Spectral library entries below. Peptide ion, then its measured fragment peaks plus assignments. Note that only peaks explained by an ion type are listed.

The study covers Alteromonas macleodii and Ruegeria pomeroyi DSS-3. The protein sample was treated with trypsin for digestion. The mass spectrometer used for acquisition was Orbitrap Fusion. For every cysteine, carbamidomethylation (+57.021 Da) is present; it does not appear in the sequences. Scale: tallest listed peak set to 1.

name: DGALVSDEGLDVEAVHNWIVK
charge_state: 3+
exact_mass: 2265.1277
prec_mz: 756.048
x: [173.0554, 185.1646, 187.0712, 187.1074, 203.0658, 213.1593, 216.0975, 229.1177, 242.1496, 244.0924, 245.0754, 246.1807, 252.1087, 286.1380, 302.0975, 302.1338, 329.1814, 332.1080, 357.1759, 359.2643, 389.1295, 415.1790, 545.3440, 551.2676, 655.3474, 659.3868, 740.4021, 796.4430, 804.9216, 805.4214, 862.4372, 862.9357, 895.5139, 905.9516, 906.4518, 955.4833, 955.9856, 966.5496, 1095.5930, 1194.6610, 1309.6890, 1479.7922]
RelativeIntensity: [0.422, 0.087, 0.034, 0.031, 0.071, 0.042, 0.097, 0.025, 0.035, 1.000, 0.028, 0.112, 0.034, 0.033, 0.055, 0.026, 0.079, 0.039, 0.276, 0.042, 0.074, 0.053, 0.043, 0.034, 0.024, 0.070, 0.041, 0.160, 0.030, 0.037, 0.024, 0.028, 0.067, 0.106, 0.135, 0.048, 0.069, 0.111, 0.153, 0.075, 0.132, 0.037]
assignment: ["b2", "LV-CO internal", "EG internal", "VS internal", "SD internal", "LV internal", "a3", "LD internal", "GAL internal", "b3", "DE internal", "y2", "HN internal", "GLD internal", "DEG internal", "VSD internal", "a4", "SDE internal", "b4", "y3", "SDEG internal", "DEGL internal", "y4", "HNWI internal", "y11²⁺", "y5", "y13²⁺", "y6", "y14²⁺", "y14²⁺ 13C", "y15²⁺", "y15²⁺ 13C", "y7", "y16²⁺", "y16²⁺ 13C", "y17²⁺", "y17²⁺ 13C", "y8", "y9", "y10", "y11", "y13"]
Chance of being right: 99%

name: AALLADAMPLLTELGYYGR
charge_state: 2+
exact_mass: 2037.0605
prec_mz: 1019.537
x: [175.1183, 183.1488, 185.1276, 199.1795, 211.1432, 227.1749, 232.1392, 256.1646, 258.1074, 298.2113, 300.1562, 324.2271, 341.2525, 369.2468, 371.1912, 395.2036, 412.2902, 413.2367, 440.2860, 537.3053, 558.2656, 598.3505, 615.2872, 626.3541, 728.3719, 757.3940, 857.4117, 958.4598, 1071.5487, 1264.6576, 1281.6799, 1412.7184, 1483.7563, 1484.7546, 1598.7838, 1669.8248]
RelativeIntensity: [0.042, 0.031, 0.035, 0.025, 0.112, 0.039, 0.043, 0.316, 0.047, 0.040, 0.052, 0.040, 0.045, 0.084, 0.059, 0.052, 0.032, 0.040, 0.055, 0.044, 0.028, 0.030, 0.074, 0.115, 0.096, 0.028, 0.047, 0.090, 0.050, 0.030, 1.000, 0.203, 0.118, 0.135, 0.176, 0.161]
assignment: ["y1", "PL-CO internal", "AL internal", "LL-CO internal", "PL internal", "LL internal", "y2", "b3", "ADA internal", "ALL internal", "LAD internal", "PLL internal", "a4", "b4", "LADA internal", "y3", "a5", "LLAD internal", "b5", "b6-H2O", "y4", "a7", "y5", "b7", "y6", "b8", "y7", "y8", "y9", "y11-NH3", "y11", "y12", "y13", "y13 13C", "y14", "y15"]
Chance of being right: 99%

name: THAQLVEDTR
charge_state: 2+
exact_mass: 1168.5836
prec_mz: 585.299
x: [158.0928, 175.1190, 189.0876, 200.1038, 209.1037, 211.1190, 217.0816, 221.1037, 239.1141, 276.1669, 292.1397, 310.1512, 313.1885, 438.2102, 534.7766, 619.3063, 732.3891, 860.4479, 931.4825]
RelativeIntensity: [0.034, 0.219, 0.043, 0.052, 0.051, 0.048, 0.232, 0.032, 0.885, 1.000, 0.060, 0.289, 0.042, 0.104, 0.121, 0.096, 0.132, 0.194, 0.773]
assignment: ["y1-NH3", "y1", "DT-CO internal", "AQ internal", "HA internal", "a2", "DT internal", "b2-H2O", "b2", "y2", "b3-H2O", "b3", "AQL internal", "b4", "y9²⁺", "y5", "y6", "y7", "y8"]
Chance of being right: 99%